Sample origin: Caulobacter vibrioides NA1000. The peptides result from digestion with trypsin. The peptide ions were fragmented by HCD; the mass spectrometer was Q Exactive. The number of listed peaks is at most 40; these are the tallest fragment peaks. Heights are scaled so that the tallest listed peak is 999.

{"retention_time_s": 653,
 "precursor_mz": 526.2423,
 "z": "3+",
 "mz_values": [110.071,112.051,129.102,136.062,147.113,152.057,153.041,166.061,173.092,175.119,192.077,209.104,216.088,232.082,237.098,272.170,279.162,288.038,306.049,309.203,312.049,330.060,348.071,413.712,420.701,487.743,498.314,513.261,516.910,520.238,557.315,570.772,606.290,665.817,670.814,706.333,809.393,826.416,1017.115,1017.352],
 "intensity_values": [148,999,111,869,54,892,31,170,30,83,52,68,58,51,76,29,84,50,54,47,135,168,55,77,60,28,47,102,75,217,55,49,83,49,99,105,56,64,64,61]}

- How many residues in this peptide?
  14 residues long.

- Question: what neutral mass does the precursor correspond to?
  M = (m/z − 1.00728) × 3 = 1575.705 Da.

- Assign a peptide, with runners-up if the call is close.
    [+27.9949]-HAEADAQPGDERPR | very likely

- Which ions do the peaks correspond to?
  y1 (175.119) | y2 (272.170) | y4 (557.315) | y4²⁺ (279.162) | y7 (826.416) | y7²⁺ (413.712) | y9²⁺ (513.261) | y10²⁺ (570.772) | y11²⁺ (606.290) | y12²⁺ (670.814) | y13²⁺ (706.333) | b1 (166.061) | b2 (237.098) | y7-NH3 (809.393) | a2 (209.104) | p-H2O³⁺ (520.238) | imm. H (110.071)

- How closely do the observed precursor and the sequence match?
  Theoretical m/z = 526.2415, thus error = +1.6 ppm.

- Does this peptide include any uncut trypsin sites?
  There are none.

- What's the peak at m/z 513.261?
  Assignment for m/z 513.261: y9²⁺, i.e. the last 9 residues (AQPGDERPR), charge 2+.